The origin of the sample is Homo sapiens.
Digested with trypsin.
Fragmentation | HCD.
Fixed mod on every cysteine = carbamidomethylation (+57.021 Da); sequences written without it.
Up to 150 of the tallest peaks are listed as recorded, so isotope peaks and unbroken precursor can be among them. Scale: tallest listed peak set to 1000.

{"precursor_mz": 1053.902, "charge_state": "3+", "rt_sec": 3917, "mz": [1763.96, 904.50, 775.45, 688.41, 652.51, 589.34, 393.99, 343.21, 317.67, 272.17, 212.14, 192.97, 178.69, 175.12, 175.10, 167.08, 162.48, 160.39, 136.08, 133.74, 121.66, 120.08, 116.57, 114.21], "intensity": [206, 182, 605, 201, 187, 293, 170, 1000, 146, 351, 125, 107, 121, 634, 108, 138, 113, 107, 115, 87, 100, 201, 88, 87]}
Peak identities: 343.21: y3, 175.12: y1, 775.45: y7, 272.17: y2, 589.34: y5, 120.08: immonium F, 688.41: y6, 904.50: y8, 136.08: immonium Y
Likeliest peptide: TRIIYFDQILVN[+0.9840]VGNFFTLESVFVAPR (prob. 0.35); else TRIIYFDQILVNVGN[+0.9840]FFTLESVFVAPR (prob. 0.35); else TRIIYFDQ[+0.9840]ILVNVGNFFTLESVFVAPR (prob. 0.15)
Same sequence; the site is what is uncertain.
Protein: Cerebellin-4 (CBLN4, Q9NTU7)
Neutral mass: 3158.684 Da